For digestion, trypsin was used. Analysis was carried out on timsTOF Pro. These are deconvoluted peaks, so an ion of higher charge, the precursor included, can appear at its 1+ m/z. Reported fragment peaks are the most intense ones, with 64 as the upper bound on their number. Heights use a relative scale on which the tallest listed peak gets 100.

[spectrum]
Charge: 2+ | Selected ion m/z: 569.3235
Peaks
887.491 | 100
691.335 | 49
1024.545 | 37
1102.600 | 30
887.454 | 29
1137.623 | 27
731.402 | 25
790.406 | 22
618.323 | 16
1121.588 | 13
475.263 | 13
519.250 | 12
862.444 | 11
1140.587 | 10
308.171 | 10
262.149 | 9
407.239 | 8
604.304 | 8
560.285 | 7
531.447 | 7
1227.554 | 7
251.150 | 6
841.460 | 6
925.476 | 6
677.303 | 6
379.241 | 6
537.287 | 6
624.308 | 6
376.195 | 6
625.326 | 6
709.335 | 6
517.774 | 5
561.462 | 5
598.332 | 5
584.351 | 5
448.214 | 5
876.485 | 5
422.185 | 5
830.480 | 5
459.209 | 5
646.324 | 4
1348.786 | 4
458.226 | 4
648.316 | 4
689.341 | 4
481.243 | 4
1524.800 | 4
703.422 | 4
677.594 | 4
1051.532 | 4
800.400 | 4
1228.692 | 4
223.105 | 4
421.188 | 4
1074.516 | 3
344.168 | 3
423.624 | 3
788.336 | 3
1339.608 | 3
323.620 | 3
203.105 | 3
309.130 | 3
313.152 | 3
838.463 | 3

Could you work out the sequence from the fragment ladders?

The precursor at m/z 569.3235 with charge 2+ has a neutral mass of 1136.632 Da.

y-ion series, C-terminus onward, starting at 19.018 (water plus a proton):
y2 262.149: +243.131 = a gap that fits D + K, or R + S (order open)
y ion 448.214: +186.065 = a gap that fits W, or A + D, or E + G (order open)
y ion 519.250: +71.036 = A
y ion 618.323: +99.073 = V
y ion 731.402: +113.079 = L/I
y ion 830.480: +99.078 = V
y ion 887.491: +57.011 = G
y ion 1024.545: +137.054 = H
MH+ exceeds the last y ion by 113.09, corresponding to L/I

Take a proton (1.007) as the start and read the b series from the N-terminus:
b2 251.150: +250.143 = a gap that fits H + L/I (order open)
b3 308.171: +57.021 = G
b4 407.239: +99.068 = V
b ion 876.485: +469.246 = a gap, left open
Whole peptide (MH+, less water) minus the last b ion: 243.14 = a gap that fits R + S (order open)

That gives LHGVLVA<186.065><243.131>; these steps do not settle the rest. Any L could be I.

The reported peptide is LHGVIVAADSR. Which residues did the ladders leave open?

Gap 186.065 -> AD (186.064)
Gap 243.131 -> SR (243.133)
The whole peptide comes to 1136.630 Da, against 1136.632 measured.

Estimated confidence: confident
Labelled peaks:
* 262.149 = y(2)
* 448.214 = y(4)
* 519.250 = y(5)
* 618.323 = y(6)
* 731.402 = y(7)
* 830.480 = y(8)
* 887.491 = y(9)
* 1024.545 = y(10)
* 251.150 = b(2)
* 308.171 = b(3)
* 407.239 = b(4)
* 876.485 = b(9)
* 379.241 = a(4)